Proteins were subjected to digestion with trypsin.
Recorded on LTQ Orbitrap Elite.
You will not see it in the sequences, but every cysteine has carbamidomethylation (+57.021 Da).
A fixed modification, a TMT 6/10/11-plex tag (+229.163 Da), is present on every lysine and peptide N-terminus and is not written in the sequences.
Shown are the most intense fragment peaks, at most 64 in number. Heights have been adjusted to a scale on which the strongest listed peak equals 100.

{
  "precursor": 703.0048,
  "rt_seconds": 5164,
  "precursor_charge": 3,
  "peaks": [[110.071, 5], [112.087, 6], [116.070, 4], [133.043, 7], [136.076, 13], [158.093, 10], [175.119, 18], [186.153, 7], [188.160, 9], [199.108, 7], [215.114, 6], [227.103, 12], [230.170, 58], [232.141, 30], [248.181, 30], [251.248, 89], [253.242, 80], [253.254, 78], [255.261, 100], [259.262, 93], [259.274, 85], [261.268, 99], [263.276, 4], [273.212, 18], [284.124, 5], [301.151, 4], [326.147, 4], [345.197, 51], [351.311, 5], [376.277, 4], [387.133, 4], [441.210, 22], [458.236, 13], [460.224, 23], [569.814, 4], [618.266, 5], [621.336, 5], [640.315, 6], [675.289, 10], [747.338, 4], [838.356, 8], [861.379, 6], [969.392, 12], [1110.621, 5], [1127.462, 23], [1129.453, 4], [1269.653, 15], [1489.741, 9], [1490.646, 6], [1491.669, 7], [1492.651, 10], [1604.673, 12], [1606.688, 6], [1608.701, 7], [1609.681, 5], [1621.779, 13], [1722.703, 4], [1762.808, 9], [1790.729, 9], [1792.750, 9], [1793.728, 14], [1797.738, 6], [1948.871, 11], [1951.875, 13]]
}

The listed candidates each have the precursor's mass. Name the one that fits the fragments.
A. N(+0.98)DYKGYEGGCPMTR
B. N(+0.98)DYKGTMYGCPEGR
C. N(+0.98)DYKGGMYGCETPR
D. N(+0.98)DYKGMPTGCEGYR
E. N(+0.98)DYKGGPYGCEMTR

Answer: B, N(+0.98)DYKGTMYGCPEGR. Matched fragment ions of the b and y series: 5 for A, 14 for B, 5 for C, 5 for D and 5 for E.

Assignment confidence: confident
Identified fragments:
230.17	cleaved tag
345.20	b1
232.14	y2
1127.46	y10
460.22	b2
441.21	y4-NH3
175.12	y1
1269.65	b7
458.24	y4
136.08	Imm-Y
969.39	y8
675.29	y6
158.09	y1-NH3
1762.81	y13
1489.74	b9
838.36	y7
133.04	Imm-C(cam)
112.09	Imm-R-NH3
215.11	y2-NH3
618.27	y5
284.12	internal PEG
387.13	internal CPE
569.81	b6^2+